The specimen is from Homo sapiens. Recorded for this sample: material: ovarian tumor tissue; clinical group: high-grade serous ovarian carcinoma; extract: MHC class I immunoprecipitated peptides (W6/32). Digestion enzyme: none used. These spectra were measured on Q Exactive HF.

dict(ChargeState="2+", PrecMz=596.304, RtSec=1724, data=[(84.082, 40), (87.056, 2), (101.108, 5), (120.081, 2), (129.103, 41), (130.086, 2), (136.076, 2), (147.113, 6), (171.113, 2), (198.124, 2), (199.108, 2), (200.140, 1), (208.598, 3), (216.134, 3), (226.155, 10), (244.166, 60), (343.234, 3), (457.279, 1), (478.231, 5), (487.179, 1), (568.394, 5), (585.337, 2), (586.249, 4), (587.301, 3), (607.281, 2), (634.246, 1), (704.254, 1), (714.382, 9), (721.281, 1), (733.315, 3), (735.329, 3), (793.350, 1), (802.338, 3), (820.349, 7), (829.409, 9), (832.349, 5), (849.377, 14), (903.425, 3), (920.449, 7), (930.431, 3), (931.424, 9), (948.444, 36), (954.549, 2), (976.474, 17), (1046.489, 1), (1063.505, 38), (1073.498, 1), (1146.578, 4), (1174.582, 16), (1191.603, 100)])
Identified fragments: 147.11 is y1 +K; 244.17 is y2 +P; 343.23 is y3 +V; 457.28 is y4 +N; 585.34 is y5 +Q; 714.38 is y6 +E; 829.41 is y7 +D; 976.47 is y8 +F; 1063.51 is y9 +S; 216.13 is b2 +KS; 478.23 is b4 +FD; 607.28 is b5 +E; 735.33 is b6 +Q; 849.38 is b7 +N; 948.44 is b8 +V; 129.10 is y1-H2O; 130.09 is y1-NH3; 226.16 is y2-H2O; 1046.49 is y9-NH3; 198.12 is b2-H2O; 199.11 is b2-NH3; 832.35 is b7-NH3; 930.43 is b8-H2O; 931.42 is b8-NH3; 101.11 is a1; 920.45 is a8; 587.30 is parent-H2O++; 1191.60 is parent; 487.18 is internal DEQN; 84.08 is imm(K-NH3); 87.06 is imm(N); 120.08 is imm(F)
Likeliest peptide: KSFDEQNVPK, confident
Intensity explained: 88% | Bonds covered: 9 of 9 | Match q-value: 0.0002 | From protein: Supervillin (SVIL, O95425) | Order taken from the database: none